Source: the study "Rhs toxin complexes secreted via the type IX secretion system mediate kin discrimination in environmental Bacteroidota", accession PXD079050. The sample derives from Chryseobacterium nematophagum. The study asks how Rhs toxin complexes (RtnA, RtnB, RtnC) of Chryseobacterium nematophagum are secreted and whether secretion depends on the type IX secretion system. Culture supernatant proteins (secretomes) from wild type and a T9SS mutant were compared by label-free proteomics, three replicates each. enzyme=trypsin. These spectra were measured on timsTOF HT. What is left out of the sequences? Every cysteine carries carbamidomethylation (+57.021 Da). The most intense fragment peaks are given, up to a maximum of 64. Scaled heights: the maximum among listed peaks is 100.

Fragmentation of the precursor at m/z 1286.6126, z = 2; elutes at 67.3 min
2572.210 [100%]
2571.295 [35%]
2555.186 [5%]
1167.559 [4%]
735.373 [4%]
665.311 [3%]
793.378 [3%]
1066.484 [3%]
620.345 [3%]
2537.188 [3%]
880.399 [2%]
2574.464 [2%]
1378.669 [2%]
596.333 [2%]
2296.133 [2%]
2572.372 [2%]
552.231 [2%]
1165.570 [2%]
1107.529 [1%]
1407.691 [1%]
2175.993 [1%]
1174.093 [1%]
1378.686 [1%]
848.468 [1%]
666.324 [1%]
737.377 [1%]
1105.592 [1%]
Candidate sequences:
1. FTSSEIQSWQNVGEMIDCIVTK | strong, 90%
Modifications: only the fixed ones
Calculated mass: 2571.1985 Da
Share of listed intensity explained: 66%
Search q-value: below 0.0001
Neutral mass: 2571.211 Da
Peak assignments: 2572.210 p, 735.373 y6, 665.311 b6, 793.378 b7, 1066.484 b9, 620.345 y5, 880.399 b8, 1378.669 y12, 552.231 b5, 1165.570 y10, 848.468 y7